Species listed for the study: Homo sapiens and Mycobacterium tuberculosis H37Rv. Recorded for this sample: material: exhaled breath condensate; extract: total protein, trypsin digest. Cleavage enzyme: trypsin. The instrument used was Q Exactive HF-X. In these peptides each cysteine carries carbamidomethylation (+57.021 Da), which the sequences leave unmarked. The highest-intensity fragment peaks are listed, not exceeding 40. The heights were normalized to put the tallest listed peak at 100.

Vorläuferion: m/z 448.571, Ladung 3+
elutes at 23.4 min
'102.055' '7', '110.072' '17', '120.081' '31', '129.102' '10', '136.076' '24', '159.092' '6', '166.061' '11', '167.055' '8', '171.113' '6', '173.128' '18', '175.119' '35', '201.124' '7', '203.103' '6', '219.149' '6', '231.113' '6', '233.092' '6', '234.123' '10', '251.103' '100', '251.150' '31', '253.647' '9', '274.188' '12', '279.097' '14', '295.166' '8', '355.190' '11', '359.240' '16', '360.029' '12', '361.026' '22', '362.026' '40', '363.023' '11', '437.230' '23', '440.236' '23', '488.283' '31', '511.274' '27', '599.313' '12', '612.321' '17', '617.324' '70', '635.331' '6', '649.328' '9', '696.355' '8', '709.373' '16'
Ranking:
* LHWPTPTAGAHR | 99%
Share of listed intensity explained: 38% | Cleavages seen: 7 of 11 | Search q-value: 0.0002 | Source protein: ESX-3 secretion system protein EccE3 (eccE3, P9WJE5) | Location: 310-321 | Species: Mycobacterium tuberculosis
Fragment annotation:
b5-H2O 617.324
y1 175.119
b2 251.150
y5 511.274
b3 437.230
y4 440.236
immonium H 110.072
y6 612.321
y7 709.373
y7++ 355.190
b5 635.331
immonium W 159.092